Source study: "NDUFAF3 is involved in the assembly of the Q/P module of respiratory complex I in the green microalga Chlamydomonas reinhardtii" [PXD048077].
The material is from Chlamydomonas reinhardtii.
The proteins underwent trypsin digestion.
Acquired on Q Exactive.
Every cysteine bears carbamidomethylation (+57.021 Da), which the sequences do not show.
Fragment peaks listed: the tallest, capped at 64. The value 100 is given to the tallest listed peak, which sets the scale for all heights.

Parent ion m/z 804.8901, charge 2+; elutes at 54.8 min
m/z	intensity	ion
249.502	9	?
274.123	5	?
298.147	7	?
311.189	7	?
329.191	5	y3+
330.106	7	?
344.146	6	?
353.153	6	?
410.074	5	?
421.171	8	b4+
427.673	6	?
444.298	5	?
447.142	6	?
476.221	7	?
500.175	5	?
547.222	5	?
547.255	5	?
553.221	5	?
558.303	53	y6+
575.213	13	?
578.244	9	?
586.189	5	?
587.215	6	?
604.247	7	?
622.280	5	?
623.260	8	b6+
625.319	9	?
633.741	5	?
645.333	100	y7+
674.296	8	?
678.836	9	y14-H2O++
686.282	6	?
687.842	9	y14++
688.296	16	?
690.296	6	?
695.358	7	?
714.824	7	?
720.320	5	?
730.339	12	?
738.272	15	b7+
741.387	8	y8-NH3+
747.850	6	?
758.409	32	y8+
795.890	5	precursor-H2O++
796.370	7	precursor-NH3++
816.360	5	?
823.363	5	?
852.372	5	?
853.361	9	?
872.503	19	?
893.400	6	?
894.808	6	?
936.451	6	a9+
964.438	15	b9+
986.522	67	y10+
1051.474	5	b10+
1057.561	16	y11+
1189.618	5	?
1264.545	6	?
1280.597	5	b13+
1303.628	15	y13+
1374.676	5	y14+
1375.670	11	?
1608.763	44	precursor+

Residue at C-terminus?
R = arginine.

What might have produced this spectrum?
YAADMADLISGATPGR
Reliability: 0.99